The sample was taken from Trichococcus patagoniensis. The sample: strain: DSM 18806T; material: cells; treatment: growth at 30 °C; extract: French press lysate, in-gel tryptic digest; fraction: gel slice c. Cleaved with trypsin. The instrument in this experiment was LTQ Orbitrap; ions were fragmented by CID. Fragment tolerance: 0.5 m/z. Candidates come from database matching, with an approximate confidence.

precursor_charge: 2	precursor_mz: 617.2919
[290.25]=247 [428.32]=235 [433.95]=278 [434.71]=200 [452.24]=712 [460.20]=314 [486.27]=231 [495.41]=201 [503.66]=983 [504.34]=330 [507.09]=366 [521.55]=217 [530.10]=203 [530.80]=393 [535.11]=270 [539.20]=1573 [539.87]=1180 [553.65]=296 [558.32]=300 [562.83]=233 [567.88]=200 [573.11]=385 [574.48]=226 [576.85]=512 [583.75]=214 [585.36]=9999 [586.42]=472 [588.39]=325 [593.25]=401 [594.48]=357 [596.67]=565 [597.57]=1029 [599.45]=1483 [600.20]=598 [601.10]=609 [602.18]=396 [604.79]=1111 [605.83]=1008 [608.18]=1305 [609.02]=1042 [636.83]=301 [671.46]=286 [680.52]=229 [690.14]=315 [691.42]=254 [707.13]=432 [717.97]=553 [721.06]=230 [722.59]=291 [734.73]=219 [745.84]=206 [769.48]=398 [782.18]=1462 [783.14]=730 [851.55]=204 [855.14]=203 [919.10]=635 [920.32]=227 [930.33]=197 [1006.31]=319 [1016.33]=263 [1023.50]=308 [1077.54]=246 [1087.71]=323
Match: GVASHGM(ox)IC(cam)SAK (confidence 99%)
Theoretical neutral mass: 1232.5642 Da
Precursor error: +4.1 ppm
Organism: Trichococcus patagoniensis
Stretches of unproven order: G1-V2, S4-H5, G6-I8, C9-S10, A11-K12
Peak annotations: 452.24: b5, 503.66: y9++, 539.20: y10++, 608.18: parent-H2O++, 769.48: b8, 782.18: y7, 783.14: y7 iso1, 1006.31: y9, 1016.33: b10, 1077.54: y10